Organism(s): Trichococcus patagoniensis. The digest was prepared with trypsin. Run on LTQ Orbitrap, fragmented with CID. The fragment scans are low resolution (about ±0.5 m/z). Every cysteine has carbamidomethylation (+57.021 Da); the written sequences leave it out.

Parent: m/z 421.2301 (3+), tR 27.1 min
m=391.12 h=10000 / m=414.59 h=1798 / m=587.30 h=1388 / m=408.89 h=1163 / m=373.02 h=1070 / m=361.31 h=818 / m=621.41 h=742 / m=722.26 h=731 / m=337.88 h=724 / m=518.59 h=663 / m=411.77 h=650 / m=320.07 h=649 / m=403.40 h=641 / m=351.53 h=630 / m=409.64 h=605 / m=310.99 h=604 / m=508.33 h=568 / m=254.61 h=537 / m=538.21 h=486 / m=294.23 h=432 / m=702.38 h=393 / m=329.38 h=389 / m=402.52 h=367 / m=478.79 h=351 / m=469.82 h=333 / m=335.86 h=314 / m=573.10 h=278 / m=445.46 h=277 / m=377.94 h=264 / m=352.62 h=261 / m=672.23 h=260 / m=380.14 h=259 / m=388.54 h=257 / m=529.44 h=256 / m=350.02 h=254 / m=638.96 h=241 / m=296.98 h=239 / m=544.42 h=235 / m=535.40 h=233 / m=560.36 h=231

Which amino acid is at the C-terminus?
R (arginine).

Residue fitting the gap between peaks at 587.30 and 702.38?
Delta = 115.08; match: aspartate (D) (residue mass 115.03).

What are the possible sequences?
{"LRFGLDDGNVR": "98%"}

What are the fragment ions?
[(414.59, "y8-H2O++ or y8-NH3++"), (560.36, "y5+"), (587.30, "b5+"), (702.38, "b6+")]

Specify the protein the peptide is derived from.
RNA polymerase sigma factor SigA (sigA, A0A2T5ILM1), residues 326 to 336.

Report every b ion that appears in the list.
b5 and b6.

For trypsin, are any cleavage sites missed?
Yes; the enzyme missed 1, after R2.

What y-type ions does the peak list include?
y5.